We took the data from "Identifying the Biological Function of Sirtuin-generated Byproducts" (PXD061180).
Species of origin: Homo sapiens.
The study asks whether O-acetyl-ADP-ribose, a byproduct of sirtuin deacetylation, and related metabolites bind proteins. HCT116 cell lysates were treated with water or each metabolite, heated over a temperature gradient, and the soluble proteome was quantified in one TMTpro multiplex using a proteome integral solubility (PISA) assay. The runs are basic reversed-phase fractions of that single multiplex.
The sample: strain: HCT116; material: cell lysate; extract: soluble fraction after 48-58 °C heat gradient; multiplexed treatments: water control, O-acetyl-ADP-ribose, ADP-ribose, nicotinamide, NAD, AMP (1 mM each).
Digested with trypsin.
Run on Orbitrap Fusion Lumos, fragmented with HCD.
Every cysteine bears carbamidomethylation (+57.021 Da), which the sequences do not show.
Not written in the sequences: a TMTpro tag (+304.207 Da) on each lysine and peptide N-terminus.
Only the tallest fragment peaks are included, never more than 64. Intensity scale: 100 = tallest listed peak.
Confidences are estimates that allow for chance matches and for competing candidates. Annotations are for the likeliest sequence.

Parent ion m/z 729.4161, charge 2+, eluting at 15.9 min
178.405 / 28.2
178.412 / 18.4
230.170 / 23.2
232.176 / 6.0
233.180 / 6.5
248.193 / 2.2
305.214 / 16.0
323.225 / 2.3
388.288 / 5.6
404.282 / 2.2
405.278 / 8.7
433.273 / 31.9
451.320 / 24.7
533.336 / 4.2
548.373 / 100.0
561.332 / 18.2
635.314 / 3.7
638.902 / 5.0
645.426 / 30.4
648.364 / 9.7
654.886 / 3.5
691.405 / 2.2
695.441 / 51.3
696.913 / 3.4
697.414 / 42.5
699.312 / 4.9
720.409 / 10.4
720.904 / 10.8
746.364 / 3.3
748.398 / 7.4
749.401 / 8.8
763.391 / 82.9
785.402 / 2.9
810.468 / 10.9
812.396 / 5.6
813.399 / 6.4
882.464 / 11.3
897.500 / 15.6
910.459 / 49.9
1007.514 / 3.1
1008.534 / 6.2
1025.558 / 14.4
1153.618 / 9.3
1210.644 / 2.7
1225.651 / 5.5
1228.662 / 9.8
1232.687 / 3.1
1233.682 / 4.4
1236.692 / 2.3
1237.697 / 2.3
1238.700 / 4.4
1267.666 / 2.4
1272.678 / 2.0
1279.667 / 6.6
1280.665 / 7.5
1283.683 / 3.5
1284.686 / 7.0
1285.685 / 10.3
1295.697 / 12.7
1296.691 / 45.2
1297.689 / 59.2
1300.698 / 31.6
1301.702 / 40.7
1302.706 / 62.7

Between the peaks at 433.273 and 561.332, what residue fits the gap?
The gap comes to 128.059. The residue that fits is glutamine (Q), residue mass 128.059.

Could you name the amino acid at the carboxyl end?
Lysine, written K.

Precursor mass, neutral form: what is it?
In daltons, 1456.818, from (m/z − 1.00728) × 2.

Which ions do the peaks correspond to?
intact tag 305.214; a1 405.278; b1 433.273; y1 451.320; a2 533.336; y2 548.373; b2 561.332; b3 648.364; y3 695.441; p-H2O²⁺ 720.409; p-NH3²⁺ 720.904; b4-NH3 746.364; b4 763.391; y4 810.468; a5 882.464; y5 897.500; b5 910.459; b6 1007.514; y6-NH3 1008.534; y6 1025.558

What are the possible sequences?
QQSDFPK 0.99

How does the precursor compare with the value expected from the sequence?
Error in ppm: +0.4 (calculated m/z 729.4158).

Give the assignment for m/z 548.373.
Ion y2 is the peak at m/z 548.373: the last 2 residues (PK), charge 1+.

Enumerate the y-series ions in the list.
y1, y2, y3, y4, y5 and y6.